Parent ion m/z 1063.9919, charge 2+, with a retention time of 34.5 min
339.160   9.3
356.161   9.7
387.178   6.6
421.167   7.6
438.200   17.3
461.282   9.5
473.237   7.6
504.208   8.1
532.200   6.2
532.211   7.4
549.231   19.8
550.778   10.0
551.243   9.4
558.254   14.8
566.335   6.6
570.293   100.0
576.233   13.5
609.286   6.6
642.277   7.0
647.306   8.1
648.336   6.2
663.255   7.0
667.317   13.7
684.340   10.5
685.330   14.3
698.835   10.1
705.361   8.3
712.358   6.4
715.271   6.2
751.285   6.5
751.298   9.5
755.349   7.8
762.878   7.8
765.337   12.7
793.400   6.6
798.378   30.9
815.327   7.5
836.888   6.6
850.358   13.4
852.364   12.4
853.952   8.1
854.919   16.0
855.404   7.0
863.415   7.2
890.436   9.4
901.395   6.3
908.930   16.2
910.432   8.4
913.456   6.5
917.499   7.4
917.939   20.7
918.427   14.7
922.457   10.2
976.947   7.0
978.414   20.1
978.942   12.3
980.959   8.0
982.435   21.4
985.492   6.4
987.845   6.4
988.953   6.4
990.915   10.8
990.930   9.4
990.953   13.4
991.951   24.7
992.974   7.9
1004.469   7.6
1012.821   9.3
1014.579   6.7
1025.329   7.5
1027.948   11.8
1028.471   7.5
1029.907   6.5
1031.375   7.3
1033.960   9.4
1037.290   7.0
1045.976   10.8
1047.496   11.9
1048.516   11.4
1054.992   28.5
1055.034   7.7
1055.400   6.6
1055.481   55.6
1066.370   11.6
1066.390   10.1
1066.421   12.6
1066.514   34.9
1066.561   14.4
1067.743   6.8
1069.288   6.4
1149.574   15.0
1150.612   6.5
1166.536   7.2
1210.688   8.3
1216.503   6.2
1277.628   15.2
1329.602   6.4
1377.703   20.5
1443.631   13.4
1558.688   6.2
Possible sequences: {"YEQQSDVQTHINNPYYK": "99%"}
Calculated monoisotopic mass: 2125.9705 Da
Precursor error: -0.6 ppm
Bond coverage: 13 of 16
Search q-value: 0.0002
Precursor neutral mass: 2125.969 Da
Residues the ladder does not order: Y1-E2, S5-D6
Labelled peaks: 421.167 b3 | 473.237 y3 | 532.200 b4-NH3 | 549.231 b4 | 570.293 y4 | 667.317 y5-NH3 | 684.340 y5 | 751.285 b6 | 798.378 y6 | 850.358 b7 | 908.930 y15-H2O^2 | 917.939 y15^2 | 978.414 b8 | 982.435 b16-NH3^2 | 990.930 b16^2 | 1048.516 y8 | 1054.992 parent-H2O^2 | 1055.481 parent-NH3^2 | 1149.574 y9 | 1216.503 b10 | 1277.628 y10 | 1329.602 b11 | 1443.631 b12

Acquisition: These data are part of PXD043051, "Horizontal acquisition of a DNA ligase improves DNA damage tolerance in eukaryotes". The sample was taken from Adineta vaga. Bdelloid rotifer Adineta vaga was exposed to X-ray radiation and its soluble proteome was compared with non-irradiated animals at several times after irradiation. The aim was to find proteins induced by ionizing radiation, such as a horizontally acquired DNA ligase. The sample: material: whole animal soluble protein extract. Proteins were proteolysed with trypsin. Data acquired on timsTOF Pro.